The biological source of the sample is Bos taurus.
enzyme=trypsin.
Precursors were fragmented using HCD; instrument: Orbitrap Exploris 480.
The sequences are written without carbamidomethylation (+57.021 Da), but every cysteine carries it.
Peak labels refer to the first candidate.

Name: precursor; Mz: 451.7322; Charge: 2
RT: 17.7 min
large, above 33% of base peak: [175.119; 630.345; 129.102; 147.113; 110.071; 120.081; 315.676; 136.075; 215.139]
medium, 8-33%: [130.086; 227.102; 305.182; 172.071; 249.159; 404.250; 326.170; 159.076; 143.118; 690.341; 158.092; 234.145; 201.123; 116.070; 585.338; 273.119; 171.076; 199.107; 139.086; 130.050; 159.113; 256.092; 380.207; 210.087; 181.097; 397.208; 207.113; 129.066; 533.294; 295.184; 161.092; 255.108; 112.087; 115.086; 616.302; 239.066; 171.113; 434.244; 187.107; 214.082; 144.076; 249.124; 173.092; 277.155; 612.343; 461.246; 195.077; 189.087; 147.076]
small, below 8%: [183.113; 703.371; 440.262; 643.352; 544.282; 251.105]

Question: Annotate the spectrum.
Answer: 630.345 (y(6)), 129.102 (y(1)-H2O), 147.113 (y(1)), 315.676 (y(6)²⁺), 130.086 (y(1)-NH3), 305.182 (y(3)), 172.071 (b(2)), 404.250 (y(4)), 326.170 (int PEV), 234.145 (y(2)), 273.119 (b(3)), 256.092 (b(3)-NH3), 397.208 (int PEVA), 533.294 (y(5)), 255.108 (b(3)-H2O), 144.076 (a(2))

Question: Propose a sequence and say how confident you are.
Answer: NGTPEVASK (very strong)